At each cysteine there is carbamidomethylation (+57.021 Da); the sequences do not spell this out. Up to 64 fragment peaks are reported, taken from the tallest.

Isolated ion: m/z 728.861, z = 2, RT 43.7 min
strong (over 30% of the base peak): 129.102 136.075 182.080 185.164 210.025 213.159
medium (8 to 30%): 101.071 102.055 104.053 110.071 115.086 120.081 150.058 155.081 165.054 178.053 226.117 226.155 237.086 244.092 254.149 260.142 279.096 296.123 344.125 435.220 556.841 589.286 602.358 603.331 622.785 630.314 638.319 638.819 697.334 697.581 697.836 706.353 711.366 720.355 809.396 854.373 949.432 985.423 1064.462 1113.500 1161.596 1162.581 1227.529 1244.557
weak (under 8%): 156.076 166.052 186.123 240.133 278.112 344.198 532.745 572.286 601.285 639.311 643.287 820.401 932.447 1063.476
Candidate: VLMKMKETAENY
Estimated confidence: secure, 99%
Modifications: none
Calculated mass: 1455.7102 Da
Matched intensity: 47%
Bonds covered: 6 of 11
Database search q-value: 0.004
Source protein: Stress-70 protein, mitochondrial (HSPA9, P38646)
Protein's organism: Homo sapiens
Neutral mass: 1455.707 Da
Stretches of unproven order: V1-L2, K6-E10
Annotated peaks: 185.164: a2; 213.159: b2; 136.075: Imm-Y; 182.080: y1; 1244.557: y10; 260.142: internal MK; 638.819: b11(2+) isotope; 279.096: y2-17; 296.123: y2; 1161.596: b10; 104.053: Imm-M; 638.319: b11(2+); 985.423: y8; 1227.529: y10-17; 102.055: Imm-E; 622.785: y10(2+); 603.331: b5; 244.092: internal EN; 278.112: y2-18; 344.198: b3

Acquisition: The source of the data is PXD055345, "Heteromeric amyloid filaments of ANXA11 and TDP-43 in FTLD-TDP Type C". Organism: Homo sapiens. Protein digestion was performed with chymotrypsin. Mass spectrometer Q Exactive Plus, fragmentation HCD.